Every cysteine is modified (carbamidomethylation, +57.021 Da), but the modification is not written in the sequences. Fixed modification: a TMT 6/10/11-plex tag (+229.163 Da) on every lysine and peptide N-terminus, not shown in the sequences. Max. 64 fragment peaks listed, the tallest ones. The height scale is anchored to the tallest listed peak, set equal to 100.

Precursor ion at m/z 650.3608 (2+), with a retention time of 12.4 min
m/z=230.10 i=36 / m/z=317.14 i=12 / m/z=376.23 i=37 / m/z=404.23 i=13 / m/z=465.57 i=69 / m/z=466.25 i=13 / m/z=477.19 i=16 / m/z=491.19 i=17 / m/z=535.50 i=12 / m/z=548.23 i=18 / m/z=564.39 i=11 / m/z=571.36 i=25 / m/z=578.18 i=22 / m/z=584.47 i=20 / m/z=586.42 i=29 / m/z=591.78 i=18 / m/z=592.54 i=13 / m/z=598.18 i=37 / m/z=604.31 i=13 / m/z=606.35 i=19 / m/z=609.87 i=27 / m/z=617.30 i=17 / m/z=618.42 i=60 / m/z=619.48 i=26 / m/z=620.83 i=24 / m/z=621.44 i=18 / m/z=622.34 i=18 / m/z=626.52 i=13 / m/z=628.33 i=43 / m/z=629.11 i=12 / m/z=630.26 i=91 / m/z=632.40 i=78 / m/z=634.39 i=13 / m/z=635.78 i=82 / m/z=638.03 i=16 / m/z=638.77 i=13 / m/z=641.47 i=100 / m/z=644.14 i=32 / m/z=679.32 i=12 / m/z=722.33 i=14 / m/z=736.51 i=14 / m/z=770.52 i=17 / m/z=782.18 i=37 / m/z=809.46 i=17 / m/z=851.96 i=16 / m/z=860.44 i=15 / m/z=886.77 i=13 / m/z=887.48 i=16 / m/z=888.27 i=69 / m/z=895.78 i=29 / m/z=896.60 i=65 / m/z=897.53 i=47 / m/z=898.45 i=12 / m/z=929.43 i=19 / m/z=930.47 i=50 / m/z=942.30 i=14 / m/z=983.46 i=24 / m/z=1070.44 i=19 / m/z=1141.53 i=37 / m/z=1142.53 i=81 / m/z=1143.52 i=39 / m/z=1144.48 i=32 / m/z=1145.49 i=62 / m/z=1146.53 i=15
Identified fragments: y2 477.19 | y3 564.39 | y4 621.44 | y5 722.33 | y6 809.46 | y7 896.60 | y8 983.46 | b1 317.14 | b2 404.23 | b3 491.19 | b4 578.18 | b5 679.32 | b6 736.51 | y4-NH3 604.31 | y1 or a2 376.23 | p-H2O(2+) 641.47 | y7 iso1 897.53
Leading candidate: SSSSTGSTK
ID confidence: secure, 99%
Monoisotopic mass: 1298.7084 Da
Precursor mass error: -1.0 ppm
Backbone bonds with an ion: 7 of 8
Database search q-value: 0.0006
Stretches of unproven order: T8-K9

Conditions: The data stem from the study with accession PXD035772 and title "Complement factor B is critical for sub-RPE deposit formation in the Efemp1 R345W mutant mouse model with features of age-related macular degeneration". Source species: Mus musculus. Protease used: trypsin. Which instrument and fragmentation? Orbitrap Fusion Lumos and CID. Fragments were measured at unit resolution, so match them within 0.5 m/z.